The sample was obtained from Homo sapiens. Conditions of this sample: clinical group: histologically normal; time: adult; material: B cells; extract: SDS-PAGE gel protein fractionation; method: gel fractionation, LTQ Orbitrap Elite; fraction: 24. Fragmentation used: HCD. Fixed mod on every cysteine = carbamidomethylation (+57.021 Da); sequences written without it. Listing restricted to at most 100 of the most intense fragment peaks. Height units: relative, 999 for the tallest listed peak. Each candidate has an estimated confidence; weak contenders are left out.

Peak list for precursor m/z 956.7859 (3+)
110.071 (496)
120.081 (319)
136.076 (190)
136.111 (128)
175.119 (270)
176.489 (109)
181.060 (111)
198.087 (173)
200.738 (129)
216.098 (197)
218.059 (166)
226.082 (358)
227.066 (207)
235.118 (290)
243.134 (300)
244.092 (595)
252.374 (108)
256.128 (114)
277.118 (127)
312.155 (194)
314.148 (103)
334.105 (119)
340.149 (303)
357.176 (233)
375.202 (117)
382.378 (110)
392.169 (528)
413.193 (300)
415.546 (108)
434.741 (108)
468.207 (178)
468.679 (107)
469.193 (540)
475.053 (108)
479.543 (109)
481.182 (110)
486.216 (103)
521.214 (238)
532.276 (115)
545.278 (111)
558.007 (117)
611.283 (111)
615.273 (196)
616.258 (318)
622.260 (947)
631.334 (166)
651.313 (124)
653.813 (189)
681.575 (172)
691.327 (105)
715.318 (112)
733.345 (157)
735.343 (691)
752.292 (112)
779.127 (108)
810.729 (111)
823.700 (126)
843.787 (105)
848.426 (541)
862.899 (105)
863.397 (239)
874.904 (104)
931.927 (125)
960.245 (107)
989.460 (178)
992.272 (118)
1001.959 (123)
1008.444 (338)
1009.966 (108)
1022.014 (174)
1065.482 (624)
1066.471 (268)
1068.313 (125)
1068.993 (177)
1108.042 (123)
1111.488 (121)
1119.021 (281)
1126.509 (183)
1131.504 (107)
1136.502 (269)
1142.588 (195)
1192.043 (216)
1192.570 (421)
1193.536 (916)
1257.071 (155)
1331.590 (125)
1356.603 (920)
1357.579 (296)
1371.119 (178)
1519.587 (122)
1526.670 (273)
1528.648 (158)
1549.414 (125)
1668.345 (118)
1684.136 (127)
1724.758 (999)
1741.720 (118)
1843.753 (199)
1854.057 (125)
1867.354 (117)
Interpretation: QDLEFVQFHPTGIYGAGCLITEGCR
Certainty: almost certain
Other contenders: none in contention
Mods: only the fixed ones
Molecular formula: C126H190N34O39S2
Monoisotopic mass: 2867.3371 Da
Precursor error: -0.4 ppm
Backbone bonds with an ion: 16 of 24
Interpreted peaks:
110.071 Imm-H
120.081 Imm-F
136.076 Imm-Y
175.119 y1
216.098 a2
218.059 int(GC)
226.082 b2-H2O
227.066 b2-NH3
235.118 int(HP)
243.134 int(LE)
244.092 b2
256.128 int(PTG)
277.118 int(EF)
340.149 b3-NH3
357.176 b3
375.202 int(FVQ)
392.169 y3
413.193 int(QFH)
468.207 b4-H2O
469.193 b4-NH3
486.216 b4
521.214 y4
532.276 int(PTGIY)
615.273 b5-H2O
616.258 b5-NH3
622.260 y5
691.327 b12-H2O²⁺
715.318 b6-NH3
735.343 y6
848.426 y7
862.899 y16²⁺
989.460 b8-H2O
1001.959 b18-H2O²⁺
1008.444 y8
1065.482 y9
1068.993 y19²⁺
1136.502 y10
1193.536 y11
1356.603 y12